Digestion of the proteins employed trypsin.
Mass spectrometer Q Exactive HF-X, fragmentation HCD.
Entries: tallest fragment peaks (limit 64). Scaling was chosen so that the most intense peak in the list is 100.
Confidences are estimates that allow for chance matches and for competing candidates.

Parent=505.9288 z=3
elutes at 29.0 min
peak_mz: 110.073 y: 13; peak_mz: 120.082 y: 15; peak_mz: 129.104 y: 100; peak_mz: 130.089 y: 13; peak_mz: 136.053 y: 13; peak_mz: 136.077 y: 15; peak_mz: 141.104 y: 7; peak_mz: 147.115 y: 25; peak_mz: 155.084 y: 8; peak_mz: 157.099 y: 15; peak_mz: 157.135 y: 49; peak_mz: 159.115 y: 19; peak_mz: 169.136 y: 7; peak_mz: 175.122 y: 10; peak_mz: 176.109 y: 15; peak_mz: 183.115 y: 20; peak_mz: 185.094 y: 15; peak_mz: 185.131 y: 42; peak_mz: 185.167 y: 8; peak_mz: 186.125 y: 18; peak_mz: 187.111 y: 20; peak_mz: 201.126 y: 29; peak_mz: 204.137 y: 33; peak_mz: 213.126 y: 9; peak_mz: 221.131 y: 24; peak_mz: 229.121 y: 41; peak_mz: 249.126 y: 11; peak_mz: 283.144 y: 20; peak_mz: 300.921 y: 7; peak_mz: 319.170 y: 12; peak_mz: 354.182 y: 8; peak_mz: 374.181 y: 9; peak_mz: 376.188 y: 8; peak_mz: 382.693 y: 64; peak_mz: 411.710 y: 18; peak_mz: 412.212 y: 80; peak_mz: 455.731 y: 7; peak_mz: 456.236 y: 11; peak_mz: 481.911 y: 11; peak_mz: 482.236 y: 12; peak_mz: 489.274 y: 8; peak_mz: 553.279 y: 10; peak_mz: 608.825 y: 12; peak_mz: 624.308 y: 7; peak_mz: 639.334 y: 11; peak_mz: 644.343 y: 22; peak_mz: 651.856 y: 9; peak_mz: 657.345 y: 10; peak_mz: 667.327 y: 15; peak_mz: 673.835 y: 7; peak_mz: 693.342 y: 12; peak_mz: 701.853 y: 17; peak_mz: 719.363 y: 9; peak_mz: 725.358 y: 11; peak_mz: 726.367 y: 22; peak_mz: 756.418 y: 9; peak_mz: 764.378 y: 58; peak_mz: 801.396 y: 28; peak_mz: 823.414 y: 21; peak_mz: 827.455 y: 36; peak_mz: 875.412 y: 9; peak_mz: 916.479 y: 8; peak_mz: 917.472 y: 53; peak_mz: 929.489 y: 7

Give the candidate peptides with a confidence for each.
LDANGKPTTELNDK - 90%

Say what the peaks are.
129.104 y1-H2O, 130.089 y1-NH3, 147.115 y1, 201.126 a2, 229.121 b2, 376.188 y3, 489.274 y4, 608.825 y11 2+, 644.343 y12 2+, 693.342 y13-NH3 2+, 701.853 y13 2+, 719.363 y6, 917.472 y8